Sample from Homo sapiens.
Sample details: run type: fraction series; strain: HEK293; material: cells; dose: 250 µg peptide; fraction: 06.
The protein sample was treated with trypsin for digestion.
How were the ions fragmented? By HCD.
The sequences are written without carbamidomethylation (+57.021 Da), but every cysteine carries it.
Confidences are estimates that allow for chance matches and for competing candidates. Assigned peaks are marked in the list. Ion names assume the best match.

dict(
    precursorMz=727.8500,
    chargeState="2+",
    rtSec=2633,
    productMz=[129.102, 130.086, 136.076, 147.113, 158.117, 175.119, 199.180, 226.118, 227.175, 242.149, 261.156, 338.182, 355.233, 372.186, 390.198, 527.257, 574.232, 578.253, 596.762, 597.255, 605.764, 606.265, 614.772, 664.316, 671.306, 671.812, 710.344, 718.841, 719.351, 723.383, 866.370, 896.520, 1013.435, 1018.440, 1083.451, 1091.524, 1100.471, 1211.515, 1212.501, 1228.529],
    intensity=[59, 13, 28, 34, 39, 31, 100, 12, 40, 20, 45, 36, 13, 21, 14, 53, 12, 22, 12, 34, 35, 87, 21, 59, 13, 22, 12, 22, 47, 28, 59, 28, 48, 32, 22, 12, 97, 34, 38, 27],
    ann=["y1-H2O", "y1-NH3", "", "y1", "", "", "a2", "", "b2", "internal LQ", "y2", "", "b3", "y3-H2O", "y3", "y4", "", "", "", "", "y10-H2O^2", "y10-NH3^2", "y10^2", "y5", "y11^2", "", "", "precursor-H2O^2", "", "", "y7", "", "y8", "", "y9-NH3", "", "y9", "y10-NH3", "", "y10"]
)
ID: LLQSFSDHHENK (99%)
Molecular formula: C63H95N19O21
Precursor mass error: -6.6 ppm
Share of listed intensity explained: 68%
Backbone bonds with an ion: 10 of 11
From protein: Short transient receptor potential channel 4-associated protein (TRPC4AP, Q8TEL6)
Observed mass: 1453.685 Da